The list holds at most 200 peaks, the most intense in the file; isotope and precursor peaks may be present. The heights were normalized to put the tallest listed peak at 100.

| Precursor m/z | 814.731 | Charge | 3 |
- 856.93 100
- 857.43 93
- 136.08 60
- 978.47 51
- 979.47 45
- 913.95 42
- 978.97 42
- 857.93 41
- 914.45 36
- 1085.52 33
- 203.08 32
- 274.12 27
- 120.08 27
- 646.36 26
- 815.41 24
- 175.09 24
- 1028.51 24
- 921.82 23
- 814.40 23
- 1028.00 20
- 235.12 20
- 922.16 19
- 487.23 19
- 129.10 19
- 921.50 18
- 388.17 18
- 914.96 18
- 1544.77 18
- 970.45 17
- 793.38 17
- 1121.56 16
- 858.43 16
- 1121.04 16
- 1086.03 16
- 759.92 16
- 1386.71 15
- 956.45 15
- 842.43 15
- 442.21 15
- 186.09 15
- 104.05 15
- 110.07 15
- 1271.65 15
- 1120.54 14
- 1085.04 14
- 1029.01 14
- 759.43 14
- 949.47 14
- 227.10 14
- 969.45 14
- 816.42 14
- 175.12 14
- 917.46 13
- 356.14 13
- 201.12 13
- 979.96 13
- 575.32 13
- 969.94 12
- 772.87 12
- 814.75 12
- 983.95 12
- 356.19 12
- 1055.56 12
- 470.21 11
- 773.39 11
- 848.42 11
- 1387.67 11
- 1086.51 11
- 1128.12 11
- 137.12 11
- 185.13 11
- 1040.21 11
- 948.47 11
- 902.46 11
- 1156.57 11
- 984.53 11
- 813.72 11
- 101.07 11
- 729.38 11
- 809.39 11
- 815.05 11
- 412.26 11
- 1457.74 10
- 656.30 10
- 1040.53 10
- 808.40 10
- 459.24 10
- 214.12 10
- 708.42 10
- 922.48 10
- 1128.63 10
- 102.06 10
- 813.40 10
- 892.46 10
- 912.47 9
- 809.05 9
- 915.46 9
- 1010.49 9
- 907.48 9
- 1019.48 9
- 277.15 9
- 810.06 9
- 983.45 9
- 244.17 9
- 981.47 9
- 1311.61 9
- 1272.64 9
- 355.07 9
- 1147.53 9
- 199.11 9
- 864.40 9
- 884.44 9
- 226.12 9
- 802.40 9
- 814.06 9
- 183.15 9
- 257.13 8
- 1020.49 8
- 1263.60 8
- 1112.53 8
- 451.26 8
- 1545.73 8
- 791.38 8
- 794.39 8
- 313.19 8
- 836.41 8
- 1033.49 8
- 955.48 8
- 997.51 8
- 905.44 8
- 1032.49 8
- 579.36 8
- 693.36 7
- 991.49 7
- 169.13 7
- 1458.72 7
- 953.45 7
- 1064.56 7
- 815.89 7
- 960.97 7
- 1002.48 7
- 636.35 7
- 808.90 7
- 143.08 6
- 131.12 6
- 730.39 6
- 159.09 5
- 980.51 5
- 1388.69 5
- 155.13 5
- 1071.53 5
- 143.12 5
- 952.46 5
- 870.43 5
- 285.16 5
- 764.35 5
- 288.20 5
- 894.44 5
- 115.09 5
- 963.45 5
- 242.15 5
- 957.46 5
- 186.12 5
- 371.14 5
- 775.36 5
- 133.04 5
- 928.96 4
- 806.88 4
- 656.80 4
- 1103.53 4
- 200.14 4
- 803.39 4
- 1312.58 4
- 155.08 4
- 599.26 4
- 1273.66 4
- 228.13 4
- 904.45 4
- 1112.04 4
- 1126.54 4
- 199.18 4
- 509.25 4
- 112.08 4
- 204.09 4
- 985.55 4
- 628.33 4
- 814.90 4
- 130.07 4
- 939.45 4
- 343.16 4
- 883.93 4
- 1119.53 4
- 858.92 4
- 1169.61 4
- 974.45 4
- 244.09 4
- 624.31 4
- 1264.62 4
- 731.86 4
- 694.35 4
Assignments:
y1 +R	175.12
y2 +L	288.20
y3 +Y	451.26
y4 +K	579.36
y5 +E	708.42
y10	1271.65
y10 2+	636.35
y11 +D	1386.71
y12 +A	1457.74
y12 2+	729.38
y13 +S	1544.77
y13 2+	772.87
y14 2+ +A	808.40
y15 2+ +P	856.93
y16 2+ +N	913.95
y17 2+ +E	978.47
y18 2+ +V	1028.00
y19 2+ +N	1085.04
y20 2+ +A	1120.54
b2 +MA	203.08
b3 +A	274.12
b4 +N	388.17
b5 +V	487.23
y15-NH3 2+	848.42
y16-NH3 2+	905.44
y17-H2O 2+	969.45
y17-NH3 2+	969.94
y18-NH3 2+	1019.48
y20-NH3 2+	1112.04
y21-NH3 2+	1147.53
b4-NH3	371.14
b5-NH3	470.21
b6-NH3	599.26
a2	175.09
a5	459.24
precursor-NH3 3+	809.05
int. AA-CO	115.09
int. AA	143.08
int. AN	186.09
int. NV-CO	186.12
int. NV	214.12
int. EN	244.09
int. AAN	257.13
int. YI	277.15
int. ANV	285.16
int. NVE	343.16
int. AANV	356.19
imm E	102.06
imm M	104.05
imm Y	136.08
b2 iso1	204.09
y14 2+ iso1	808.90
precursor-NH3 3+ iso1	809.39
y15 2+ iso1	857.43
y15 2+ iso2	857.93
y16 2+ iso1	914.45
y16 2+ iso2	914.96
y16 2+ iso3	915.46
y17 2+ iso1	978.97
y17 2+ iso2	979.47
y18 2+ iso1	1028.51
y18 2+ iso2	1029.01
y20 2+ iso1	1121.04
Peptide: MAANVENPASADSEAYIEKYLR
Assignment confidence: secure
Not ruled out: none in contention
PTMs: none; Calculated mass: 2441.1533 Da; Intensity explained: 47%; Backbone bonds with an ion: 16 of 21; From protein: Kinesin-like protein KIF13B (KIF13B, Q9NQT8); Location: 1324-1345; Protein's organism: Homo sapiens; Stretches of unproven order: M1-A2, S13-I17

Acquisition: Origin (species): Homo sapiens. Recorded for this sample: material: FFPE prostate tissue; extract: whole cell protein extract; method: super-SILAC spike-in, SAX fractionation, Q Exactive. Enzymatic digestion was performed using trypsin. For these spectra the fragmentation method was HCD.